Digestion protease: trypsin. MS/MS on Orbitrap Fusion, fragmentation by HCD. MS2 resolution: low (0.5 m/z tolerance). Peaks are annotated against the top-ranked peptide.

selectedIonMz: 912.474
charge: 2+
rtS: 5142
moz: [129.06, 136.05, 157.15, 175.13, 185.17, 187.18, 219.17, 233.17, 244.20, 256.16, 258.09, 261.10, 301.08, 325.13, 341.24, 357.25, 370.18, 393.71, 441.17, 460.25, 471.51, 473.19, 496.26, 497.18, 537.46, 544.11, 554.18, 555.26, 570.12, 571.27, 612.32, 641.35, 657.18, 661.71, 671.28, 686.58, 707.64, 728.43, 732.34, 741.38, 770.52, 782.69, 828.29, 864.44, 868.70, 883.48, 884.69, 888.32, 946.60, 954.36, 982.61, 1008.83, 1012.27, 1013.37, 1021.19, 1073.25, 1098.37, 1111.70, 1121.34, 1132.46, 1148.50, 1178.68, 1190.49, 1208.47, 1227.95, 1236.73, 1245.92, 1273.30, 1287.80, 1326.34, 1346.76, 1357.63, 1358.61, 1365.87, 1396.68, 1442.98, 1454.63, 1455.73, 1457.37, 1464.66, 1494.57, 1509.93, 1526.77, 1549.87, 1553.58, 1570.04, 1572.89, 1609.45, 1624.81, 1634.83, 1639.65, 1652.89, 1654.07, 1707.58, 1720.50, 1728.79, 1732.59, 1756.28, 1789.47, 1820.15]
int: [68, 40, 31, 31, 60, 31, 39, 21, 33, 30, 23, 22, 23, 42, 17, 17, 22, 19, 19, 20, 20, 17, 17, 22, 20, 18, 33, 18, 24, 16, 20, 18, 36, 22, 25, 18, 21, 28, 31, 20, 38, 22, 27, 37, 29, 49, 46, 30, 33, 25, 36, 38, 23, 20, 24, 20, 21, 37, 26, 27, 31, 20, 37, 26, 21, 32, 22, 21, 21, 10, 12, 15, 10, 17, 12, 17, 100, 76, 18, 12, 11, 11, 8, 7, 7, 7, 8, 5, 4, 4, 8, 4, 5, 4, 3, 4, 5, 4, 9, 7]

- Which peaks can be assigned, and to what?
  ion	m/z
y2 +PK	244.20
y3 +G	301.08
y5 +PV	497.18
y6 +G	554.18
y7 +C	657.18
y8 +L	770.52
y9 +L	883.48
y10 +V	982.61
y11 +E	1111.70
y13 +DM	1357.63
y14 +P	1454.63
y16 +AN	1639.65
b2 +LA	185.17
b3 +A	256.16
b4 +N	370.18
y1-H2O	129.06
a2	157.15
a14	1396.68
y13 M+1	1358.61
y14 M+1	1455.73

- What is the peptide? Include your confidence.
  LAANPDMEVLLCGPVGPK [near certain, 99%]

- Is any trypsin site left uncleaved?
  There are none.

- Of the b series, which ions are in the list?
  b2, b3 and b4.

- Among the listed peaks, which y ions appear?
  y2, y3, y5, y6, y7, y8, y9, y10, y11, y13, y14 and y16.

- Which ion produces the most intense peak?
  mz=1454.63; ion=y14; description=the last 14 residues (PDMEVLLCGPVGPK), charge 1+